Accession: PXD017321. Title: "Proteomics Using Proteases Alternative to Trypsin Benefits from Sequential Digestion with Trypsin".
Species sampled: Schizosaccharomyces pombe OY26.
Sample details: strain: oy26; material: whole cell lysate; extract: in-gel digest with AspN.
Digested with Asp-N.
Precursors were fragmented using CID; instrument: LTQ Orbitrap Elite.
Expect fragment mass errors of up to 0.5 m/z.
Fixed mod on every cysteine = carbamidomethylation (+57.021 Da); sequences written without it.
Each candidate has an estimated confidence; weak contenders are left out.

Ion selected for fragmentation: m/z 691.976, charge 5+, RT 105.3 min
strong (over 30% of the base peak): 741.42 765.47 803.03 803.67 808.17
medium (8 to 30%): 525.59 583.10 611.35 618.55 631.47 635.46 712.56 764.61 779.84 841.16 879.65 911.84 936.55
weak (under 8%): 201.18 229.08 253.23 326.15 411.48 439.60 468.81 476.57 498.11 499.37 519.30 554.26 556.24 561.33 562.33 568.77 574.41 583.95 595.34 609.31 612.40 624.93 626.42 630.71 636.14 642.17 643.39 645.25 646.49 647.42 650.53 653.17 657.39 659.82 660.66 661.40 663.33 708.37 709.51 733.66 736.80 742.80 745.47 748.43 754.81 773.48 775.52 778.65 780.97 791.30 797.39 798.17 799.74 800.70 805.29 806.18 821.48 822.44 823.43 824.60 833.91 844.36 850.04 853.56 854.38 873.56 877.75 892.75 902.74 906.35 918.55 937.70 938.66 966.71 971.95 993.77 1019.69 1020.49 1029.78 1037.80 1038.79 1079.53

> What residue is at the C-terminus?
A, alanine.

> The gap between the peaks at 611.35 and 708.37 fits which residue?
With a residue mass of 97.05, proline (P) matches the gap of 97.02.

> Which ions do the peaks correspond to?
a2 201.18
b2 229.08
y2 253.23
b9++ 525.59
b10++ 583.10
b5 611.35
b11++ 618.55
b6 708.37
b6 13C 709.51
y20+++ 741.42
b7 821.48
b7 13C 822.44
y23+++ or y15-NH3++ 841.16
b8 936.55
b8 13C 937.70

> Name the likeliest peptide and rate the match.
DLIRIPLDLDAFPAAHVNGCVLYNKGKIVYA (0.99)